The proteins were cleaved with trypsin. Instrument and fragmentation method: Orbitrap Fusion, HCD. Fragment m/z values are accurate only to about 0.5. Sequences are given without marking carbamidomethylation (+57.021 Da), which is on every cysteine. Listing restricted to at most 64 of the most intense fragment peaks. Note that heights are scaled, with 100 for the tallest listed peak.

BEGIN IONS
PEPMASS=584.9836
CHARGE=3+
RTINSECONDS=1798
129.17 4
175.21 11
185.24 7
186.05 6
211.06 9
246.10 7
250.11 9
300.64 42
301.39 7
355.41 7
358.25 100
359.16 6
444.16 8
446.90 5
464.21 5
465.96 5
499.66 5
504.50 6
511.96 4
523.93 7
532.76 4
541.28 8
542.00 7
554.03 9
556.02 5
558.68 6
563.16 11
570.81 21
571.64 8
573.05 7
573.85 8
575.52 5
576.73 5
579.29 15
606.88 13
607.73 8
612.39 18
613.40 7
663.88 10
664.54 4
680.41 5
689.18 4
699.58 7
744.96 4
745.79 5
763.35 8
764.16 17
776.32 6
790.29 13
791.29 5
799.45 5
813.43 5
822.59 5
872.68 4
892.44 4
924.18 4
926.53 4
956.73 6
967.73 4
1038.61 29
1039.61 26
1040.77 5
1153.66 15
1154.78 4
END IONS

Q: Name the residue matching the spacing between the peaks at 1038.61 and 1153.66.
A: The gap comes to 115.05. The residue that fits is aspartate (D), residue mass 115.03.

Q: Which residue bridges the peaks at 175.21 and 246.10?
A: Here the gap is 70.89, a match for alanine (A) with its residue mass of 71.04.

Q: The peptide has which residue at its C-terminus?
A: Arginine, written R.

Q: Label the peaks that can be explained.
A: y1 (175.21) | y2 (246.10) | y4 (444.16) | y5++ (300.64) | y6++ (358.25) | y11++ (606.88) | y14++ (763.35) | b5 (541.28) | b6 (612.39) | b7++ (355.41) | b8 (822.59) | b10 (1038.61) | b11 (1153.66) | b15++ (790.29) | y7-NH3 (813.43) | b2-NH3 (211.06) | prec-H2O+++ (579.29) | b6 13C (613.40) | b11 13C (1154.78)

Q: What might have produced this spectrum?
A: AREALAPLTDDRPTAR
Assignment confidence: 99%

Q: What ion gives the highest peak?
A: The ion y6++ gives the peak at m/z 358.25; it corresponds to the last 6 residues (DRPTAR), charge 2+.